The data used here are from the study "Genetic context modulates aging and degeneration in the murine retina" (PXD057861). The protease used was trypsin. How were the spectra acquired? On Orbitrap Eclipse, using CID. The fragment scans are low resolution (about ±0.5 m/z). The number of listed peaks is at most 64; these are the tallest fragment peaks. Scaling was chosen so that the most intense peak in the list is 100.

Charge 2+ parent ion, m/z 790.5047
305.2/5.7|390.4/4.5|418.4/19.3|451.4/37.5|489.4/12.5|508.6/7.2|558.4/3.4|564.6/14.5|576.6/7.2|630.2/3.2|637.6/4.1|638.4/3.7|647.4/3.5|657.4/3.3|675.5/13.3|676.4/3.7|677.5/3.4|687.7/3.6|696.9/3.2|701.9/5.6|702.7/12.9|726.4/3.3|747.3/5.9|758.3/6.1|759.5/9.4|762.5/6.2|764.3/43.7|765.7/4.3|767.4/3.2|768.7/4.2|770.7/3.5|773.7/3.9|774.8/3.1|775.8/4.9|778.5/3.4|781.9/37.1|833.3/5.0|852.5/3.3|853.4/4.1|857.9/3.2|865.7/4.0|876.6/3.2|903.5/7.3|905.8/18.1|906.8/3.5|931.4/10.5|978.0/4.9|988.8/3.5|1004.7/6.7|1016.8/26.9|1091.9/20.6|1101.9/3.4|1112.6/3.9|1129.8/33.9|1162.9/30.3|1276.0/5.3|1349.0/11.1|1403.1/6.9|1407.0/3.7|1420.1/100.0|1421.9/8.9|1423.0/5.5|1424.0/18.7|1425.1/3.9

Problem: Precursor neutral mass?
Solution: (m/z − 1.00728) × 2 = 1578.995 Da.

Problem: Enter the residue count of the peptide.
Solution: Residue count: 9.

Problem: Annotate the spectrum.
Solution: 451.4 is y1 | 564.6 is y2 | 905.8 is y5 | 1004.7 is y6 | 1091.9 is y7 | 1162.9 is y8 | 418.4 is b1 | 489.4 is b2 | 576.6 is b3 | 675.5 is b4 | 903.5 is b6 | 1016.8 is b7 | 1129.8 is b8 | 558.4 is b3-H2O | 657.4 is b4-H2O | 390.4 is a1 | 988.8 is a7 | 781.9 is prec-H2O++ | 676.4 is b4 M+1 | 906.8 is y5 M+1

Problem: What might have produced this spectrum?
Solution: [TMTpro]-LASVNNLLK[TMTpro] [confident, 99%]

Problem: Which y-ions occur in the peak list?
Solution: y1, y2, y5, y6, y7 and y8.

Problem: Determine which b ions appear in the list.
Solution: b1, b2, b3, b4, b6, b7 and b8.

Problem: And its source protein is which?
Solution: Spectrin alpha chain, non-erythrocytic 1 (Sptan1, P16546), residues 1690 to 1698.

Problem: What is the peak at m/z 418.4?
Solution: The ion b1 gives the peak at m/z 418.4; it corresponds to the first residue (L), charge 1+.